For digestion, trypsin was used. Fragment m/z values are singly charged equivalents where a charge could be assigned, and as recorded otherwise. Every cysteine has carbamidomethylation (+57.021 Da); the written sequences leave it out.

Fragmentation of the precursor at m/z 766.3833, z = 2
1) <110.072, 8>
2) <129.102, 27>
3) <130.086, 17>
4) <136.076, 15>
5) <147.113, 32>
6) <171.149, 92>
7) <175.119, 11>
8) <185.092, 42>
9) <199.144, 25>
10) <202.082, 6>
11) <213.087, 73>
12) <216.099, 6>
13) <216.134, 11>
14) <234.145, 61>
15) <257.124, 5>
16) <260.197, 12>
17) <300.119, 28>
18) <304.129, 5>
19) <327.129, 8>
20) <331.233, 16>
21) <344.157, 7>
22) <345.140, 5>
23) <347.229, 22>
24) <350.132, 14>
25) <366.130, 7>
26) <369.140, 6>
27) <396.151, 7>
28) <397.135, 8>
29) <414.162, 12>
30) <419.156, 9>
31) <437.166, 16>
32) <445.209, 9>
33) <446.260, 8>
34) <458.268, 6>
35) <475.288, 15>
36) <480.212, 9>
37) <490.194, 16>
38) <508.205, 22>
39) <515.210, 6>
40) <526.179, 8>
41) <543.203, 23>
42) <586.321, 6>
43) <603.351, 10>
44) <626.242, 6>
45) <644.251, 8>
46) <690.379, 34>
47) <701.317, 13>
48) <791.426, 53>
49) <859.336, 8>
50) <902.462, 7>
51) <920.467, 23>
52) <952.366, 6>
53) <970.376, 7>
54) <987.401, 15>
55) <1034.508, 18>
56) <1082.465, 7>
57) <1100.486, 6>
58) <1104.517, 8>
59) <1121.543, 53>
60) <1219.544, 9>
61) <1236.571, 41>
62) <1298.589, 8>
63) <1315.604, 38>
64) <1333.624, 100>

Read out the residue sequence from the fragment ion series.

The precursor ion at m/z 766.3833 carries charge 2+, so its neutral mass is 1530.752 Da.

We read the y series from the C-terminus, starting from water plus a proton (19.018):
y1 147.113: +128.095 = K
y2 234.145: +87.032 = S
y3 347.229: +113.084 = L/I
y4 475.288: +128.059 = Q
y5 603.351: +128.063 = Q
y6 690.379: +87.028 = S
y7 791.426: +101.047 = T
y8 920.467: +129.041 = E
y9 1034.508: +114.041 = N
y10 1121.543: +87.035 = S
y11 1236.571: +115.028 = D
y12 1333.624: +97.053 = P
Subtracting the last y ion from MH+: 198.14 = perhaps V + V

What the steps support is [198.14]PDSNETSQQLSK; they leave the rest open. Read L as L or I.

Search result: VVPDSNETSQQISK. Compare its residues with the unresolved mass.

VV accounts for the 198.14 gap (calc. 198.137).
The whole peptide comes to 1530.753 Da, against 1530.752 measured.

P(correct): 99%
Peaks accounted for: y1-H2O at 129.10; y1-NH3 at 130.09; y1 at 147.11; a2 at 171.15; int(PD-CO) at 185.09; b2 at 199.14; int(SN) at 202.08; int(PD) at 213.09; int(SQ) at 216.10; y2-H2O at 216.13; y2 at 234.15; int(QQ) at 257.12; int(PDS) at 300.12; int(NET-H2O) at 327.13; int(SQQ) at 344.16; int(NET) at 345.14; y3 at 347.23; int(PDSN) at 414.16; y4 at 475.29; int(PDSNE) at 543.20; y5-NH3 at 586.32; y5 at 603.35; int(PDSNET) at 644.25; y6 at 690.38; y7 at 791.43; y8-H2O at 902.46; y8 at 920.47; y9 at 1034.51; y10-NH3 at 1104.52; y10 at 1121.54; y11-NH3 at 1219.54; y11 at 1236.57; y12-H2O at 1315.60; y12 at 1333.62